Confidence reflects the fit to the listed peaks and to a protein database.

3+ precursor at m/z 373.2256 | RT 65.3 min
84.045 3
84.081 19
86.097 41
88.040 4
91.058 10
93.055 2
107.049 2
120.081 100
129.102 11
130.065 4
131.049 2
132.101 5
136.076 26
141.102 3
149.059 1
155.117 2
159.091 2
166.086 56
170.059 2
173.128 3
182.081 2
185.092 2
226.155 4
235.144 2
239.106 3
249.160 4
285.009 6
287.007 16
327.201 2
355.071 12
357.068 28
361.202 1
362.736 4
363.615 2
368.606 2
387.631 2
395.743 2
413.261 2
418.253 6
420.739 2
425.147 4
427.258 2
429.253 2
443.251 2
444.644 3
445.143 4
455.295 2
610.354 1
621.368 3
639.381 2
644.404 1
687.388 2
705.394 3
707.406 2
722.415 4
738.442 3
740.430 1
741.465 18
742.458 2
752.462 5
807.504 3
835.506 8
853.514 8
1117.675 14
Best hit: KPKTPSLTVF (99%)
Modified residues: none
Molecular formula: C53H88N12O14
Monoisotopic mass: 1116.6543 Da
Bond coverage: 6 of 9
Protein: DNA-directed RNA polymerase II subunit RPB1 (POLR2A, P24928)
Taxon: Homo sapiens
Precursor neutral mass: 1116.655 Da
Peaks accounted for: [(166.09, "y(1)"), (226.16, "b(2)"), (455.30, "b(4)"), (639.38, "b(6)"), (752.46, "b(7)"), (853.51, "b(8)"), (427.26, "b(8)++"), (621.37, "b(6)-H2O"), (835.51, "b(8)-H2O"), (418.25, "b(8)-H2O++"), (185.09, "internal-PS"), (327.20, "internal-PKT"), (84.08, "immonium K-NH3"), (86.10, "immonium L/I"), (120.08, "immonium F")]

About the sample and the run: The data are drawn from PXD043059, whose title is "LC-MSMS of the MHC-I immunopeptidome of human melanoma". The sample comes from Homo sapiens. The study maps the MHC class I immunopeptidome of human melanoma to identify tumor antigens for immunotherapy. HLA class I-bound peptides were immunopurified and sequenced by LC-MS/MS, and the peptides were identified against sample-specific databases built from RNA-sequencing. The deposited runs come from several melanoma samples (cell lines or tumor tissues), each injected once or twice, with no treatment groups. Recorded for this sample: extract: MHC class I immunoprecipitated peptides. Data were acquired on peptides that had not been treated with a protease. For these measurements the instrument was orbitrap.